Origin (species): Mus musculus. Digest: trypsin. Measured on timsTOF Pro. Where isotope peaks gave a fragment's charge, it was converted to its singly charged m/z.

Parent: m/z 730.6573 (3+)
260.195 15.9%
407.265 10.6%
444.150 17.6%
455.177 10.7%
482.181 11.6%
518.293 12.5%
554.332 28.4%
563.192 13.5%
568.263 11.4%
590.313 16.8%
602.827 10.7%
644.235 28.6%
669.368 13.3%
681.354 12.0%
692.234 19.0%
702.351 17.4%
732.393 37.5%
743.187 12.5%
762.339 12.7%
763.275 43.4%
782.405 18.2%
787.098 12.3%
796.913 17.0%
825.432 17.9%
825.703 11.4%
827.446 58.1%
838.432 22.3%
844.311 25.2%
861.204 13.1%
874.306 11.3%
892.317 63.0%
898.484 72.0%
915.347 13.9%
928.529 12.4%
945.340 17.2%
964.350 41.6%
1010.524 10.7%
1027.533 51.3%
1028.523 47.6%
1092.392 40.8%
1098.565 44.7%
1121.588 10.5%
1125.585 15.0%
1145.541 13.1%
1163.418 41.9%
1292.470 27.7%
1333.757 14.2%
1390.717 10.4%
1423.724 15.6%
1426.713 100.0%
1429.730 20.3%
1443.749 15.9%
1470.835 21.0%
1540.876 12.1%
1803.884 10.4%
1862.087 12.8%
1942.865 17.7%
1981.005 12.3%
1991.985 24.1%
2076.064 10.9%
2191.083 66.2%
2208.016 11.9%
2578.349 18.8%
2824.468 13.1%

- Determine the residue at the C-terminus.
  K, that is, lysine.

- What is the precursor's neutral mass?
  From (m/z − 1.00728) × 3 we get 2188.950 Da.

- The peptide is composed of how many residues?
  Residues: 19.

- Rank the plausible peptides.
  M[+15.9949]TPGC[+57.0215]EAEAEAEALC[+57.0215]FFIK
Certainty: 0.99

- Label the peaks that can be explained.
  * 260.195 = y_2
* 407.265 = y_3
* 554.332 = y_4
* 563.192 = b_5
* 644.235 = PGC[+57.0215]EAE internal
* 692.234 = b_6
* 763.275 = b_7
* 827.446 = y_6
* 874.306 = b_8-18
* 892.317 = b_8
* 898.484 = y_7
* 945.340 = b_9-18
* 1027.533 = y_8
* 1092.392 = b_10
* 1098.565 = y_9
* 1163.418 = b_11
* 1292.470 = b_12

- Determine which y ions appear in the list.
  y2, y3, y4, y6, y7, y8 and y9.

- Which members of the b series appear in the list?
  b5, b6, b7, b8, b10, b11 and b12.

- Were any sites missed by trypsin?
  Missed sites: 0.

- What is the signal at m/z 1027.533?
  It is y_8 at m/z 1027.533: the last 8 residues (EALCFFIK), charge 1+.